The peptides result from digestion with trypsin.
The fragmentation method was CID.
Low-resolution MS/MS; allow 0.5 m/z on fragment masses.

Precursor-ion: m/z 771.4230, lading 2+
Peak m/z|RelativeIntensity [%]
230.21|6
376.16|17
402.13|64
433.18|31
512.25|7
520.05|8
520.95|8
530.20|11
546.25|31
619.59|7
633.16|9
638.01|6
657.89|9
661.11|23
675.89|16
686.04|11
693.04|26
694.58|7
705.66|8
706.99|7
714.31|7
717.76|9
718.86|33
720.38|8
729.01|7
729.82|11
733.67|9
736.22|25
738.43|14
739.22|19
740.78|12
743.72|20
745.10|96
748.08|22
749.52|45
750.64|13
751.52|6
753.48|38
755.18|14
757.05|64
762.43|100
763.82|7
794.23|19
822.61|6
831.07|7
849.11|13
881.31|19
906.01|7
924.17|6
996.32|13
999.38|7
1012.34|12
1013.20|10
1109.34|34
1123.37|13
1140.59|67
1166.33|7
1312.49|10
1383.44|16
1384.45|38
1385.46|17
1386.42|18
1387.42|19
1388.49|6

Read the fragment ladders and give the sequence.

With a charge of 2+, the precursor at m/z 771.4230 amounts to 1540.831 Da as a neutral molecule.

y-ion series, C-terminus onward, starting at 19.018 (water plus a proton):
y1 376.16: +357.14 = K(+229.16)
y2 433.18: +57.02 = G
y3 546.25: +113.07 = L/I
y4 693.04: +146.79 = F
y5 794.23: +101.19 = T
y6 881.31: +87.08 = S
y7 1012.34: +131.03 = M
y8 1140.59: +128.25 = Q
The gap from the last y ion to the whole peptide (MH+) is 401.25, which corresponds to a gap that may be A + T, or D + G, after taking off the terminal +229.16 (this step gives no order)

In the b series, reading runs from the N-terminus and begins at a proton (1.007):
b2 402.13: +401.12 = a gap that may be A + T, or D + G, after taking off the terminal +229.16 (this step gives no order)
b3 530.20: +128.07 = Q
b4 661.11: +130.91 = M
b5 748.08: +86.97 = S
b6 849.11: +101.03 = T
b7 996.32: +147.21 = F
b8 1109.34: +113.02 = L/I
b9 1166.33: +56.99 = G
Last b ion to MH+ minus water: 357.50 = K(+229.16)

Together the steps give <401.12>QMSTFLGK[TMT6plex], with each open stretch written as its mass. L is written for L/I.

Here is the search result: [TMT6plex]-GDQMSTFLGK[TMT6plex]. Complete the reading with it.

Gap 401.12 -> [TMT6plex]-GD (401.211)
The whole peptide comes to 1540.833 Da, against 1540.831 measured.

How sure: 0.99
Peak assignments:
m/z 762.43: precursor-H2O++
m/z 1140.59: y8
m/z 402.13: b2
m/z 1109.34: b8
m/z 433.18: y2
m/z 546.25: y3
m/z 693.04: y4
m/z 661.11: b4
m/z 748.08: b5
m/z 794.23: y5
m/z 881.31: y6
m/z 376.16: y1
m/z 996.32: b7
m/z 849.11: b6
m/z 1123.37: y8-NH3
m/z 1012.34: y7
m/z 530.20: b3
m/z 1013.20: y7 isotope
m/z 633.16: a4
m/z 512.25: b3-H2O
m/z 1166.33: b9
m/z 831.07: b6-H2O